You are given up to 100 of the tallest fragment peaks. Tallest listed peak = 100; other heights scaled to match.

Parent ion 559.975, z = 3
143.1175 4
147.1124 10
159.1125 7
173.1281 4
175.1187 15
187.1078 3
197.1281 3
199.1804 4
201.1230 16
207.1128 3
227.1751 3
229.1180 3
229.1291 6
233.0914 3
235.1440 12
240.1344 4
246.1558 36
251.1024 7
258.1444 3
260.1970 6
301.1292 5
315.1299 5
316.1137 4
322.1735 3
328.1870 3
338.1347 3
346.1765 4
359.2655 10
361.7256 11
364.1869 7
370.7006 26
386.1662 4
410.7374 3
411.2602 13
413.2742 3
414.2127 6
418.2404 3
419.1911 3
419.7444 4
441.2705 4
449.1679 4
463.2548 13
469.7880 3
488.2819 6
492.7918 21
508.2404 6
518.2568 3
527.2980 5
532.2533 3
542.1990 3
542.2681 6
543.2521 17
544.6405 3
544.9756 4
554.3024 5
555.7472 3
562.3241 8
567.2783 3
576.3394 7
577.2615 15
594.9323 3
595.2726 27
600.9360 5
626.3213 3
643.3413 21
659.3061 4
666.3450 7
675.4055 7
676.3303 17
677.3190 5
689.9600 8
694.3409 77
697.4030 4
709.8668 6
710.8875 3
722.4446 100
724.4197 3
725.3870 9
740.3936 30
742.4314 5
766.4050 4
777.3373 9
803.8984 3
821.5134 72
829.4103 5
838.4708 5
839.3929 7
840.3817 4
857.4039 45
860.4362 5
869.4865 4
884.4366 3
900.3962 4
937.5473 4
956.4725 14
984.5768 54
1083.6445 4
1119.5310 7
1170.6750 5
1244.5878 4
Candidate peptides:
1. KESYSVYVYK[Lactyl]VLK 0.75
2. something else 0.25
Observed mass: 1676.903 Da
Ions assigned:
y1 147.1124
y2 260.1970
y3 359.2655
y5 722.4446
y5(2+) 361.7256
y6 821.5134
y6(2+) 411.2602
y7 984.5768
y7(2+) 492.7918
y8 1083.6445
y9 1170.6750
y11(2+) 710.8875
b2 258.1444
b4 508.2404
b5 595.2726
b6 694.3409
b7 857.4039
b8 956.4725
b9 1119.5310
b11(2+) 709.8668
b12(2+) 766.4050
b2-H2O 240.1344
b5-H2O 577.2615
b6-H2O 676.3303
b6-NH3 677.3190
b7-H2O 839.3929
b7-NH3 840.3817
a5 567.2783
a6 666.3450
a7 829.4103
parent-NH3(3+) 554.3024
SV-CO internal 159.1125
SV internal 187.1078
SY-H2O internal 233.0914
SY internal 251.1024
SYS internal 338.1347
YK[Lactyl] internal 364.1869
K[Lactyl]VL internal 413.2742
VYK[Lactyl] internal 463.2548
VYK[Lactyl]V internal 562.3241
YK[Lactyl]VL internal 576.3394
YVYK[Lactyl] internal 626.3213

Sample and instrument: The sample material stems from Homo sapiens. Sample conditions: strain: JVM2; material: nuclear protein extract; genotype: BioID2-SOX11 fusion; treatment: doxycycline 0.1 ug/mL and biotin 50 uM; time: 24 h; extract: streptavidin pull-down of biotinylated proteins. Proteolysis: trypsin. How were the spectra acquired? On Orbitrap Fusion Lumos, using HCD.